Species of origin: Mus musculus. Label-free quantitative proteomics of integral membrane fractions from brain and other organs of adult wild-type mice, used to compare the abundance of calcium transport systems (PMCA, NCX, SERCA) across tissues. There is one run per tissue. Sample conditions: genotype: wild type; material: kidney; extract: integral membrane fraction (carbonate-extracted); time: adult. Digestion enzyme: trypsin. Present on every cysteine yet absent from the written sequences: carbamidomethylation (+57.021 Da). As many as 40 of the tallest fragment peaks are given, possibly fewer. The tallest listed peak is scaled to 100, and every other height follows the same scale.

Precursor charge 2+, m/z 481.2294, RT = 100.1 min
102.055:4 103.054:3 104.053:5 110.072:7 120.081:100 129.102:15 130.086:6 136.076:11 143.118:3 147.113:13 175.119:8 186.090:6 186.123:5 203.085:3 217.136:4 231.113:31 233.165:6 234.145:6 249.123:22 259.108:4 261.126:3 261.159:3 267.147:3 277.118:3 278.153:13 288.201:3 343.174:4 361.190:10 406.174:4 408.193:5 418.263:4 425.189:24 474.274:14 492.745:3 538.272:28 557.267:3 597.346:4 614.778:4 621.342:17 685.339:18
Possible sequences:
1. EFFLM[+15.9949]MK: very strong, 98%
Mods: oxidation on M5; Formula: C45H68N8O11S2; Theoretical neutral mass: 960.4449 Da; Precursor error: -0.7 ppm; Intensity explained: 75%; Cleavages seen: 5 of 6; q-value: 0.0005; Neutral mass: 960.444 Da
Fragment assignments:
102.055 4 a1
103.054 3 ?
104.053 5 immonium M
110.072 7 ?
120.081 100 immonium F
129.102 15 y1-18
130.086 6 y1-17
136.076 11 ?
143.118 3 ?
147.113 13 y1
175.119 8 ?
186.090 6 ?
186.123 5 ?
203.085 3 ?
217.136 4 ?
231.113 31 ?
233.165 6 int. FL-28
234.145 6 ?
249.123 22 a2
259.108 4 b2-18
261.126 3 y2-17
261.159 3 int. FL
267.147 3 ?
277.118 3 b2
278.153 13 y2
288.201 3 ?
343.174 4 y5^2
361.190 10 y3-64
406.174 4 b3-18
408.193 5 y6-17^2
418.263 4 ?
425.189 24 y3
474.274 14 y4-64
492.745 3 ?
538.272 28 y4
557.267 3 ?
597.346 4 ?
614.778 4 ?
621.342 17 y5-64
685.339 18 y5